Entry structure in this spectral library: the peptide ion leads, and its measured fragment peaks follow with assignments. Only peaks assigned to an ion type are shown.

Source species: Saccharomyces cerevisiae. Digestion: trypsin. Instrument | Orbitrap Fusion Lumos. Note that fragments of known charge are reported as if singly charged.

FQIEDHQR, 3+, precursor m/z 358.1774
215.139 <144> [internal-IE-CO]
220.622 <298> [y3^2+]
243.134 <95> [internal-IE]
278.136 <139> [y4^2+]
303.178 <403> [y2]
333.652 <275> [y5-H2O^2+]
389.216 <161> [b3]
399.202 <136> [y6^2+]
440.237 <703> [y3]
454.222 <104> [y7-H2O^2+]
454.716 <296> [y7-NH3^2+]
500.248 <120> [b4-H2O]
518.256 <100> [b4]
538.244 <84> [y4-NH3]
555.263 <708> [y4]
666.297 <172> [y5-H2O]
684.307 <999> [y5]
ID confidence: firm, 99%

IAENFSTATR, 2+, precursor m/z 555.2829
185.129 <415> [b2]
201.087 <180> [internal-AE]
226.083 <78> [internal-EN-H2O]
244.094 <53> [internal-EN]
276.167 <56> [y2]
314.171 <57> [b3]
315.130 <90> [internal-AEN]
347.204 <133> [y3]
448.252 <216> [y4]
535.284 <662> [y5]
682.353 <360> [y6]
779.371 <106> [y7-NH3]
796.396 <747> [y7]
907.429 <139> [y8-H2O]
908.413 <106> [y8-NH3]
925.441 <999> [y8]
979.449 <72> [y9-NH3]
996.477 <806> [y9]
ID confidence: firm, 99%